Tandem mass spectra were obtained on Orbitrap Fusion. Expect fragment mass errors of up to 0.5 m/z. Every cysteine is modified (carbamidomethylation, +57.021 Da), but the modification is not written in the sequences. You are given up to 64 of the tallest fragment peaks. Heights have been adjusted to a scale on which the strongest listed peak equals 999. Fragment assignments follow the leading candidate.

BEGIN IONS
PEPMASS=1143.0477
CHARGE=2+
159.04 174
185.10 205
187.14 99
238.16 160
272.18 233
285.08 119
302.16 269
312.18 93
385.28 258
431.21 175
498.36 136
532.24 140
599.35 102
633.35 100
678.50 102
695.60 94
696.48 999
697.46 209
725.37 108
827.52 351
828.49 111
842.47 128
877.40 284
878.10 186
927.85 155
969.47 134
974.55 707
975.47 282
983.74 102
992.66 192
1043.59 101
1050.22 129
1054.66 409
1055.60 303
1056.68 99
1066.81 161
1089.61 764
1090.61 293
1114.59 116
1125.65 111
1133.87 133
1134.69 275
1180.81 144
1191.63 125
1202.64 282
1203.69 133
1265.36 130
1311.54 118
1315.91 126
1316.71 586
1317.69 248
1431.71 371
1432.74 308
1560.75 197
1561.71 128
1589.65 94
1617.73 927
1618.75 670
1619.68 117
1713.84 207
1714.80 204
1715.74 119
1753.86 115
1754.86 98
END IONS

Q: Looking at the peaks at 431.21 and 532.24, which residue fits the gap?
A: The distance between the peaks is 101.03, which fits the residue mass of threonine (T), 101.05.

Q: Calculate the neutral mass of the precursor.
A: The m/z less the proton mass (1.00728), all multiplied by 2, is 2284.081 Da.

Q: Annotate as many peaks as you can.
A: y1 (185.10) | y2 (272.18) | y3 (385.28) | y4 (498.36) | y5 (599.35) | y6 (696.48) | y7 (827.52) | y8 (974.55) | y9 (1089.61) | y10 (1202.64) | y11 (1316.71) | y12 (1431.71) | y13 (1560.75) | y14 (1617.73) | y15 (1753.86) | y15^2+ (877.40) | y17^2+ (992.66) | y18^2+ (1050.22) | b2 (302.16) | b3 (431.21) | b4 (532.24) | b6 (725.37) | b8 (969.47) | b11 (1311.54) | b13 (1589.65) | y6-H2O (678.50) | b2-NH3 (285.08) | precursor-H2O^2+ (1133.87) | y6 M+1 (697.46) | y7 M+1 (828.49) | y8 M+1 (975.47) | y9 M+1 (1090.61) | y10 M+1 (1203.69) | y11 M+1 (1317.69) | y12 M+1 (1432.74) | y13 M+1 (1561.71) | y14 M+1 (1618.75) | y15 M+1 (1754.86)

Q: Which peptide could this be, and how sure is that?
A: WDETK[+8.0142]GEDNIDFMPTILSR[+10.0083] [0.99]

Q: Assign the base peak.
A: m/z 696.48 is due to y6, that is, the last 6 residues (PTILSR), charge 1+.

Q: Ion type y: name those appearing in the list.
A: y1, y2, y3, y4, y5, y6, y7, y8, y9, y10, y11, y12, y13, y14, y15, y17 and y18.